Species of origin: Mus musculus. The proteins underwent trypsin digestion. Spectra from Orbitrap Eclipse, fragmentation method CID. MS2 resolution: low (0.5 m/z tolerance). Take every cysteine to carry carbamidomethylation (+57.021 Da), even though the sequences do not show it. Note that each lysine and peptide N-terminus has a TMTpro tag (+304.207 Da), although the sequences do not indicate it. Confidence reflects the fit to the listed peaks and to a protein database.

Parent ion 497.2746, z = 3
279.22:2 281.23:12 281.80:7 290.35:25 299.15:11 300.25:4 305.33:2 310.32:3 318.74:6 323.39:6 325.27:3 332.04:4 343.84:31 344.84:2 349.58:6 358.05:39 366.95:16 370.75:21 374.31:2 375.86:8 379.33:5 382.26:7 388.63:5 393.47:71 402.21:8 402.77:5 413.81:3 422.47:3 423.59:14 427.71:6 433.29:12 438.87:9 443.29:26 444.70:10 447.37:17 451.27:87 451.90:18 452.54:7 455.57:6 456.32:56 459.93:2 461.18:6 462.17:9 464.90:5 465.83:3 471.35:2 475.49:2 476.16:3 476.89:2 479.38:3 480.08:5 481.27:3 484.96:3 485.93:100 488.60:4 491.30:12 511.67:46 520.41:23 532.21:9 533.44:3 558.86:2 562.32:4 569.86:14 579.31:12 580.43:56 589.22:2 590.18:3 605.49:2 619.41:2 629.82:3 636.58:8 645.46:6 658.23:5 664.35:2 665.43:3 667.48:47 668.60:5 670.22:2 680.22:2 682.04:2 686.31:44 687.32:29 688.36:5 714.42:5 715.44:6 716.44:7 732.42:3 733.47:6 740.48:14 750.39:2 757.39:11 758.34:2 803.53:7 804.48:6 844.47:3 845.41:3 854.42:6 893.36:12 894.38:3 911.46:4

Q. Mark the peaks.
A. 290.35 (y2++), 370.75 (b4++), 433.29 (b2), 447.37 (b6-H2O++ or y5-NH3++), 451.27 (y1), 491.30 (precursor-H2O+++), 520.41 (b7++), 579.31 (y2), 580.43 (b3), 740.48 (b4), 750.39 (y4), 854.42 (b5), 893.36 (b6-H2O or y5-NH3), 911.46 (b6)

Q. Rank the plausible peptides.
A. GAFCNGQK [very strong]

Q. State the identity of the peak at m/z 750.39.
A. The peak at m/z 750.39 is y4: the last 4 residues (NGQK), charge 1+.